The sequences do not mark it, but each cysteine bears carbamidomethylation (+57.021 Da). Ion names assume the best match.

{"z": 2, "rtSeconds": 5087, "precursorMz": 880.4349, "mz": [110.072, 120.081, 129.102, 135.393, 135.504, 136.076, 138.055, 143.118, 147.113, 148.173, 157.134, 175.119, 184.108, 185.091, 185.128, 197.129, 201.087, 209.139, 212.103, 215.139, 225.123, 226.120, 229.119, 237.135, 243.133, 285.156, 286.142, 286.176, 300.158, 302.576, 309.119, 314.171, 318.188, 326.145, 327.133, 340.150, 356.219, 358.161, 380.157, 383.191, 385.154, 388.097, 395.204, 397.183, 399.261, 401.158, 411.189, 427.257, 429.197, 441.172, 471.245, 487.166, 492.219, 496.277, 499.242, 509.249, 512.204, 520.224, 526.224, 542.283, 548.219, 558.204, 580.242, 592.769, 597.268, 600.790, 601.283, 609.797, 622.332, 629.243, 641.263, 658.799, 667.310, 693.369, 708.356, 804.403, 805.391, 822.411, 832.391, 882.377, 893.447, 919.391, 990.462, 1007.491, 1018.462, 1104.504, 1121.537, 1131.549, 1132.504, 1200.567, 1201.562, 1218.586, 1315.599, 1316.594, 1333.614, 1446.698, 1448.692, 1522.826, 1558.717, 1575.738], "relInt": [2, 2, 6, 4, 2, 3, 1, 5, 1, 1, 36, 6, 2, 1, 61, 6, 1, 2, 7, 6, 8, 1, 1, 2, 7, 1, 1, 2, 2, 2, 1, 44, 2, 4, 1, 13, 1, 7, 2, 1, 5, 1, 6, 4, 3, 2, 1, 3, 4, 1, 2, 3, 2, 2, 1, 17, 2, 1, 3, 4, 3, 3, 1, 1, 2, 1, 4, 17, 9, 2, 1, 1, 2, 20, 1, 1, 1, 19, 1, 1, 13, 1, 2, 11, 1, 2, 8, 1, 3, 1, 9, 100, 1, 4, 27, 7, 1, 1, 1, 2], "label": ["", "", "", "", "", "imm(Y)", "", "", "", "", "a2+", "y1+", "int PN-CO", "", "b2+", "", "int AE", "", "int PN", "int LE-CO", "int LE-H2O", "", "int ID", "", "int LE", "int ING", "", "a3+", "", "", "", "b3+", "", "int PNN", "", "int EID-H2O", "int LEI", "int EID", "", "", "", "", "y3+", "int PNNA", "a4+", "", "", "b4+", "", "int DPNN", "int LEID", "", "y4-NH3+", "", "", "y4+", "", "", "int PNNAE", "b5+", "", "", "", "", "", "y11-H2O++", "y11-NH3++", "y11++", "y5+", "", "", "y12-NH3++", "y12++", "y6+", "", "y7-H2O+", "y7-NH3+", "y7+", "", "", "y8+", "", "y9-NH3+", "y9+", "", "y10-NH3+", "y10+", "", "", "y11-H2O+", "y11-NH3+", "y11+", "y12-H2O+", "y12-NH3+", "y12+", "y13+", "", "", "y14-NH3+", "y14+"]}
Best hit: ALEIDPNNAEAINGYR - 0.99
Theoretical neutral mass: 1758.8537 Da
Error: +0.9 ppm
Matched intensity: 84%
Backbone bonds with an ion: 13 of 15
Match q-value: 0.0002
Protein: Mothers against decapentaplegic homolog (GEV33_003281, A0A8J6HRH8)
Protein positions: 456-471
Protein's organism: Tenebrio molitor
Measured neutral mass: 1758.855 Da
Order taken from the database: A1-L2, G14-Y15

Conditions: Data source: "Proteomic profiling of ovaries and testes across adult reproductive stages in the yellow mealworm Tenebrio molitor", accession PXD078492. Sample species: Tenebrio molitor. Conditions of this sample: material: ovary; time: 1 days post-eclosion. The protease here was trypsin. Spectra were recorded on Q Exactive HF using HCD fragmentation.